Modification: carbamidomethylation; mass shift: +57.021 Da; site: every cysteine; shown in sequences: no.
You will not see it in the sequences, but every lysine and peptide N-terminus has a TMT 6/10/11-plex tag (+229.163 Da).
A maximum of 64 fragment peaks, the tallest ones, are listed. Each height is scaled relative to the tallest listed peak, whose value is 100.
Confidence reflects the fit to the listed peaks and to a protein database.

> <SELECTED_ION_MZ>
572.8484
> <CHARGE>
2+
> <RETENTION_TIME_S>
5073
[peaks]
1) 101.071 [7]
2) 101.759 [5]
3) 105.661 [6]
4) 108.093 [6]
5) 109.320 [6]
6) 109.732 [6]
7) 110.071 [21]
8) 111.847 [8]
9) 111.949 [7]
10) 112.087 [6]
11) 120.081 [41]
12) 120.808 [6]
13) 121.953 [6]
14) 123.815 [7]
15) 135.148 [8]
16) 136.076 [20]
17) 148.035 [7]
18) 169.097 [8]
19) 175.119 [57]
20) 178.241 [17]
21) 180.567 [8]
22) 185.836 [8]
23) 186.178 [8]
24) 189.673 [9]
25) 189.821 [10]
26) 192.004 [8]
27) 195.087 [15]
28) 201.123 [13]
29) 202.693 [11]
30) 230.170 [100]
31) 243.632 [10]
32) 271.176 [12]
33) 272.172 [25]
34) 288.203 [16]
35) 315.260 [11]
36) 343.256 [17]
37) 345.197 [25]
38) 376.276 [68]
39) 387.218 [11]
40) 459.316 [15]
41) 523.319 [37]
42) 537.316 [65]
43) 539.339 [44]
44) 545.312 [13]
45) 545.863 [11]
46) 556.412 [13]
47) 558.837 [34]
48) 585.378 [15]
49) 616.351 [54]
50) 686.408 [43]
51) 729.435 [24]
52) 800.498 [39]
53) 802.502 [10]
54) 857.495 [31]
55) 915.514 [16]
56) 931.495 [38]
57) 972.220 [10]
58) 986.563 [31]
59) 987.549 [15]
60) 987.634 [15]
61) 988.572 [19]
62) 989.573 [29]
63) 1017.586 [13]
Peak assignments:
  175.12 y1
  288.20 y2
  800.50 y7
  345.20 b1
  545.31 b3
  616.35 b4
  729.44 b5
  857.50 b6
  271.18 y2-17
  101.07 Imm-Q
  112.09 Imm-R-17
  230.17 cleaved tag
Peptide matches:
1) DLSALQLR, secure
Molecular formula: C47[13C]4H90N13[15N]O15 | Calculated mass: 1143.6815 Da | Intensity explained: 30% | Backbone bonds with an ion: 6 of 7 | Protein match: Protein phosphatase 6 regulatory subunit 1 (PPP6R1, A0ABI8AR28) | Organism: Felis catus | Observed mass: 1143.682 Da

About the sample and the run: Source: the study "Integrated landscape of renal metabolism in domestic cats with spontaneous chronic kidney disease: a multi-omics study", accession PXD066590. Origin (species): Felis catus. Recorded for this sample: material: kidney medulla. Protease for the digest: trypsin. Spectrometer: Orbitrap Fusion Lumos.